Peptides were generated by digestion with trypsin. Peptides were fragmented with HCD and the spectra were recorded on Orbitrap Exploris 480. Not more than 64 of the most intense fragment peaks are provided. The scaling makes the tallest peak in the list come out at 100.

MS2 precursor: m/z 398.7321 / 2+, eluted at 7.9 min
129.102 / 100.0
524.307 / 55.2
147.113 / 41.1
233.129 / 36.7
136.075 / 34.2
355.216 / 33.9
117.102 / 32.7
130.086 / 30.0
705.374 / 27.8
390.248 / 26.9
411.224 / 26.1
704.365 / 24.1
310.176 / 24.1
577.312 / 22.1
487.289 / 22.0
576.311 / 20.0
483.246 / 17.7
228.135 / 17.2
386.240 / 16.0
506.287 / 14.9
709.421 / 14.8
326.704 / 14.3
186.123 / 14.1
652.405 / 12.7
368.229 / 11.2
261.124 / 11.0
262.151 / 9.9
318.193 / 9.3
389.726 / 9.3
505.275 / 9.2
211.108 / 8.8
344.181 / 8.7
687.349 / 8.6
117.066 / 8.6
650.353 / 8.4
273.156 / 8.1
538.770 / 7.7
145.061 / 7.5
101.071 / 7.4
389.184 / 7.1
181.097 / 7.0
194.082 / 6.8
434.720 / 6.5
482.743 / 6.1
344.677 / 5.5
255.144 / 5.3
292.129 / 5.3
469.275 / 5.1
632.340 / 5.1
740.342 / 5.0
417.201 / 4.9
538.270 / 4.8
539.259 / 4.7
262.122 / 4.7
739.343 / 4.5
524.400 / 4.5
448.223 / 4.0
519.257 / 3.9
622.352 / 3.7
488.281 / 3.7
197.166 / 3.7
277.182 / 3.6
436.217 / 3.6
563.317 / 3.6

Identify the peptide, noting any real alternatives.
SGKLTYK - very high

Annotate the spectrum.
- 117.066: a2
- 129.102: y1-H2O
- 130.086: y1-NH3
- 136.075: Y immonium
- 145.061: b2
- 147.113: y1
- 186.123: GK internal
- 255.144: b3-H2O
- 273.156: b3
- 310.176: y2
- 318.193: y5-NH3 2+
- 326.704: y5 2+
- 355.216: y6 2+
- 368.229: b4-H2O
- 386.240: b4
- 389.726: precursor-H2O 2+
- 411.224: y3
- 469.275: b5-H2O
- 487.289: b5
- 524.307: y4
- 622.352: a6
- 632.340: b6-H2O
- 650.353: b6
- 652.405: y5
- 709.421: y6
Further peaks fit a co-eluting peptide: VQPYQADSRK (3+), giving b2 228.135, y3 390.248, y4 505.275, y5 576.311, b6 687.349, y6 704.365